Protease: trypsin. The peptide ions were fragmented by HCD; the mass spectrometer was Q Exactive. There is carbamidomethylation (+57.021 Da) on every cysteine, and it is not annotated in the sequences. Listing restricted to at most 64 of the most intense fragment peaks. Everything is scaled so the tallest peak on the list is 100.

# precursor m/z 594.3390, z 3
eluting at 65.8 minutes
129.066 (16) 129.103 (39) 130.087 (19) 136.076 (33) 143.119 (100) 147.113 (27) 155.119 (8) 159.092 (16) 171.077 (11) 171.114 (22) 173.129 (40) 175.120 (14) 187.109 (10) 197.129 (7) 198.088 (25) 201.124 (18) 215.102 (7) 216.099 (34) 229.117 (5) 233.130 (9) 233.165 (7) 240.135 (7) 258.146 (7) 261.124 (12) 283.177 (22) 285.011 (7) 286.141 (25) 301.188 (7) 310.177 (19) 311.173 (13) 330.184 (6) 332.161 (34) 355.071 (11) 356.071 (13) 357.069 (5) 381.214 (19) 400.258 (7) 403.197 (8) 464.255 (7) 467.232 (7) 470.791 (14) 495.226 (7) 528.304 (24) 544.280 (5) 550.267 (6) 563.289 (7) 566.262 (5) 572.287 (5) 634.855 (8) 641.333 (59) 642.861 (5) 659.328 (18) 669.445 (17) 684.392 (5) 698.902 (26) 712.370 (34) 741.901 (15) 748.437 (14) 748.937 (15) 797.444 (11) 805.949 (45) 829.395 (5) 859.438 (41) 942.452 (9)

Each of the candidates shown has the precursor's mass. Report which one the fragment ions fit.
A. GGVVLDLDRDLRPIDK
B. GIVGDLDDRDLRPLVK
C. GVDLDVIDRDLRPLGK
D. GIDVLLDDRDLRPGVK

D, peptide GIDVLLDDRDLRPGVK.

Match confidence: 99%
Annotated peaks:
147.113 y1
400.258 y4
669.445 y6
470.791 y8²⁺
528.304 y9²⁺
698.902 y12²⁺
748.437 y13²⁺
805.949 y14²⁺
171.114 b2
286.141 b3
129.103 y1-H2O
130.087 y1-NH3
797.444 y14-NH3²⁺
143.119 a2
258.146 a3
748.937 y13²⁺+i